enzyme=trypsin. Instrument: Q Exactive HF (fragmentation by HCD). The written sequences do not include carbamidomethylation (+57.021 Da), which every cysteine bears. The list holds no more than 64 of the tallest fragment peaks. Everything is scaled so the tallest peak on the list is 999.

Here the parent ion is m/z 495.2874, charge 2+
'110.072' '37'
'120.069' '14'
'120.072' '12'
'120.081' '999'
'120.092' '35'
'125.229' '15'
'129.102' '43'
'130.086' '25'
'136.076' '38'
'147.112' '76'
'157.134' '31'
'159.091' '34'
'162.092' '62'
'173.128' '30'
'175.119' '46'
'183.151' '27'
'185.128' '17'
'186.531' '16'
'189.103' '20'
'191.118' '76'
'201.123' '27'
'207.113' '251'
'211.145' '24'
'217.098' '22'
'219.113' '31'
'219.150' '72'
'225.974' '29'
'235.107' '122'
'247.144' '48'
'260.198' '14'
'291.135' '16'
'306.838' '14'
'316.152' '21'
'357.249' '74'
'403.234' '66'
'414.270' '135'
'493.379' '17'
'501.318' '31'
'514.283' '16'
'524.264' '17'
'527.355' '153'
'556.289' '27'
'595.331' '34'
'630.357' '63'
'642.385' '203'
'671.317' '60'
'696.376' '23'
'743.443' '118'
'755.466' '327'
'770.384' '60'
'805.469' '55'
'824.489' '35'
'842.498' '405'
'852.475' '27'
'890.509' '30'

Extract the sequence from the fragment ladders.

Given a precursor m/z of 495.2874 and a charge of 2+, the neutral mass equals 988.560 Da.

The y ions, taken from the C-terminus, build up from water plus a proton (19.018):
y1 147.112: +128.094 = K
y2 260.198: +113.086 = L/I
y3 357.249: +97.051 = P
y4 414.270: +57.021 = G
y5 527.355: +113.085 = L/I
y6 642.385: +115.030 = D
y7 755.466: +113.081 = L/I
y8 842.498: +87.032 = S
From the last y ion to the whole peptide (MH+): 147.07 = F

Match: FSLDLGPLK, calculated mass 988.559 Da. Caveat: nothing in these steps tells L from I.

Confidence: 99%
Annotation:
  120.081 Imm-F
  129.102 y1-H2O
  130.086 y1-NH3
  147.112 y1
  173.128 int(SL-CO)
  183.151 int(PL-CO)
  201.123 int(SL)
  207.113 a2
  211.145 int(PL)
  217.098 b2-H2O
  235.107 b2
  260.198 y2
  316.152 int(SLD)
  357.249 y3
  414.270 y4
  527.355 y5
  642.385 y6
  755.466 y7
  824.489 y8-H2O
  842.498 y8